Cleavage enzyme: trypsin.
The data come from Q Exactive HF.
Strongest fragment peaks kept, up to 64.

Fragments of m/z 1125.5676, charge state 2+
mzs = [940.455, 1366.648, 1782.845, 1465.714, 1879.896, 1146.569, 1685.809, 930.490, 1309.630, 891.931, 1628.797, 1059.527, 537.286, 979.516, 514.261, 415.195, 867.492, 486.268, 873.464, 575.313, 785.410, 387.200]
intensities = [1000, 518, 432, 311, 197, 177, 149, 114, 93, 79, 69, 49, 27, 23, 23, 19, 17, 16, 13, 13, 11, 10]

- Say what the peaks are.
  [(940.455, "y18^2"), (1366.648, "y13"), (1782.845, "y17"), (1465.714, "y14"), (1879.896, "y18"), (1146.569, "y11"), (1685.809, "y16"), (930.490, "y9"), (1309.630, "y12"), (891.931, "y17^2"), (1628.797, "y15"), (1059.527, "y10"), (514.261, "internal PPGYV"), (415.195, "internal PPGY"), (873.464, "y8"), (575.313, "y5"), (785.410, "b8")]

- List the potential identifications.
  LIGSPPGYVGYSEGGQLTEAVR, very high

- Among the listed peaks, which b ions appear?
  b8.